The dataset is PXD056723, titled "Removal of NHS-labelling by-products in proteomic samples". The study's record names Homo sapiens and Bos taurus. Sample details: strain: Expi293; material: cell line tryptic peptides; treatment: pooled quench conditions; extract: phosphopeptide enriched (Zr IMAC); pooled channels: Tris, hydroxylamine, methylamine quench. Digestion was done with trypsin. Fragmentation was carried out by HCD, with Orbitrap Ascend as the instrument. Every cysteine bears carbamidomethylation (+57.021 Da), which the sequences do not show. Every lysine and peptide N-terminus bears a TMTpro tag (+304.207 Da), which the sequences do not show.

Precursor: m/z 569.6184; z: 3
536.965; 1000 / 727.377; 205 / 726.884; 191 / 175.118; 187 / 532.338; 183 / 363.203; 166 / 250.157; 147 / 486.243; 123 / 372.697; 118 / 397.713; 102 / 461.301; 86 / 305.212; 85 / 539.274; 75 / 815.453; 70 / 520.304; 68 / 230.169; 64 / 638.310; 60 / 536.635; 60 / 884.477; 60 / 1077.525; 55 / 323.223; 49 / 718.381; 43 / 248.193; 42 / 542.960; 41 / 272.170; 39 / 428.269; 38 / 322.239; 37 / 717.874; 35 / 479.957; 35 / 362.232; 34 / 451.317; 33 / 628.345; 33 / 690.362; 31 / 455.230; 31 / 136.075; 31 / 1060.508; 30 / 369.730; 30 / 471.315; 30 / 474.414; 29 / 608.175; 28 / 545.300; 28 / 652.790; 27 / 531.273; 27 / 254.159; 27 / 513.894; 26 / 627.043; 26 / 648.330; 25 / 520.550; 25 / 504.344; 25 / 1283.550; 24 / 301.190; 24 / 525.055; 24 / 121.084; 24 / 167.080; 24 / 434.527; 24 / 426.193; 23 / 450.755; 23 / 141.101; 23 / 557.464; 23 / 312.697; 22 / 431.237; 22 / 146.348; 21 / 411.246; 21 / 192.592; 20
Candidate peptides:
1) GVAPADS[Phospho]PEAPRR: almost certain
Formula: C63[13C]7H117N20[15N]2O25P | Share of listed intensity explained: 57% | Bond coverage: 9 of 12
Peaks accounted for:
mz,ion
175.118,y1
250.157,y4++
254.159,internal PR
305.212,tag ion
362.232,b1
363.203,y6++
397.713,y7-H3PO4++
411.246,y3-NH3
428.269,y3
455.230,y8-H3PO4++
461.301,b2
504.344,a3
532.338,b3
536.965,parent-H3PO4+++
539.274,y10-H3PO4++
628.345,y5
717.874,b12-H3PO4++
718.381,b12-H3PO4++ M+1
815.453,b6
884.477,b7-H3PO4
1077.525,y10-H3PO4